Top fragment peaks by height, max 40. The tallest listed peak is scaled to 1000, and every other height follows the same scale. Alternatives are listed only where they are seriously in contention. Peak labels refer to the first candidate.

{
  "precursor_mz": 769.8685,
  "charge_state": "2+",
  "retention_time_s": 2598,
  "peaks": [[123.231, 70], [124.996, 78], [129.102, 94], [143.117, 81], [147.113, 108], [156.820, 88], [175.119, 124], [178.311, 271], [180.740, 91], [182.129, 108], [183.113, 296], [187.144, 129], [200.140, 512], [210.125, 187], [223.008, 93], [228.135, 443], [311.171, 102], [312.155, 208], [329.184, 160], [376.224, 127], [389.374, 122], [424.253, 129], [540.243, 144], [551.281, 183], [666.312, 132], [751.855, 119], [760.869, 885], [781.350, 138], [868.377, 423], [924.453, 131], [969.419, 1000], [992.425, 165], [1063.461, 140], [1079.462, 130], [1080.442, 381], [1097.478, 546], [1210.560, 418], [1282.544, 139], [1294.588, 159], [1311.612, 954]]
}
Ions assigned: 147.113 [y1 +K], 551.281 [y4 +EQF], 666.312 [y5 +D], 868.377 [y7 +SD], 969.419 [y8 +T], 1097.478 [y9 +Q], 1210.560 [y10 +L], 1311.612 [y11 +T], 228.135 [b2 +QV], 329.184 [b3 +T], 129.102 [y1-H2O], 1079.462 [y9-H2O], 1080.442 [y9-NH3], 540.243 [y9-H2O(2+)], 1294.588 [y11-NH3], 210.125 [b2-H2O], 311.171 [b3-H2O], 312.155 [b3-NH3], 424.253 [b4-H2O], 200.140 [a2], 760.869 [parent-H2O(2+)]
Leading candidate: QVTLQTSDDEQFK
Posterior probability: 99%
Mods: none
Calculated mass: 1537.7260 Da
Mass error: -2.3 ppm
Share of listed intensity explained: 74%
Measured neutral mass: 1537.722 Da
Residues the ladder does not order: Q1-V2, S7-D8, E10-F12

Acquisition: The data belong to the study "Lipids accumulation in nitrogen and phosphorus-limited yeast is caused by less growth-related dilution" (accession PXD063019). The study's record names Yarrowia lipolytica and Rhodotorula toruloides. Sample details: strain: IFO0880; material: cells; method: label-free data-dependent acquisition, Orbitrap Fusion Lumos. Enzyme: trypsin. The method of fragmentation was HCD.